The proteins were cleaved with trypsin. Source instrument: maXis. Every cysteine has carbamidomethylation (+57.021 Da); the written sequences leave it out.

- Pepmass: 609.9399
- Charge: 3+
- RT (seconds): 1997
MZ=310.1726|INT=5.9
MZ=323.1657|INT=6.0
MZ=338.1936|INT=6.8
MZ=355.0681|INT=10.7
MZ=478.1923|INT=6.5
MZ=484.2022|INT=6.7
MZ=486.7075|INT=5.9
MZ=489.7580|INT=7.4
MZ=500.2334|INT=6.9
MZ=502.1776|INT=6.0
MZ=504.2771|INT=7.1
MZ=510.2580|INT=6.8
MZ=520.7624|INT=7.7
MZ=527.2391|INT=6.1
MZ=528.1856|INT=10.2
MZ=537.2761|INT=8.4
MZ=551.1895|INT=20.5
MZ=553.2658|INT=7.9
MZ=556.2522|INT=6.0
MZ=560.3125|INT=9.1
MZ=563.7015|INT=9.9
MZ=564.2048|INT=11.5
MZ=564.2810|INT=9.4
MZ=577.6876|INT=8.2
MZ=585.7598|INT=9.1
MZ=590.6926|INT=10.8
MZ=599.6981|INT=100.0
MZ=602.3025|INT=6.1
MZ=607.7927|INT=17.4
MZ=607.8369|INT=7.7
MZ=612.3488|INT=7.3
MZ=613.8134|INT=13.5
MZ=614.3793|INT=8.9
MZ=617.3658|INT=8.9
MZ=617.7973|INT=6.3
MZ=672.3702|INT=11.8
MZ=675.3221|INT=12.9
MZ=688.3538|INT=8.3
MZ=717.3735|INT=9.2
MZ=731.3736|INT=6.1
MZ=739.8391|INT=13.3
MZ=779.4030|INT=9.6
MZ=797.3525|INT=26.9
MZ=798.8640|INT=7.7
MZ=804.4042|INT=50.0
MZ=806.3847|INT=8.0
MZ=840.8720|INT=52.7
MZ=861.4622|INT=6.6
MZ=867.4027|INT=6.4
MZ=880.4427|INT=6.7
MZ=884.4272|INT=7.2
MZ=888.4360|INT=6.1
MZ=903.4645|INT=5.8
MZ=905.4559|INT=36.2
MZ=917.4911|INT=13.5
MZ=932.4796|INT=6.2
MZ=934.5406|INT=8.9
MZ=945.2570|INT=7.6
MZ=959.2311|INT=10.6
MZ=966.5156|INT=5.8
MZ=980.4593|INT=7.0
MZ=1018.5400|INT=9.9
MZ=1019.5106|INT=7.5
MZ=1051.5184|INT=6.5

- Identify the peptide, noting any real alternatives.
  1. FSDENTDSKEDNWLK - 99%

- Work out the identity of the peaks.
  {"510.2580": "y8^2", "560.3125": "y4", "675.3221": "y11^2", "739.8391": "y12^2", "797.3525": "y13^2", "840.8720": "y14^2", "932.4796": "y7", "1019.5106": "y8"}

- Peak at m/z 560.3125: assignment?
  The ion at m/z 560.3125 is y4, corresponding to the last 4 residues (NWLK), charge 1+.

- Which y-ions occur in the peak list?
  y4, y7, y8, y11, y12, y13 and y14.

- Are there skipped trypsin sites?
  1, namely after K9.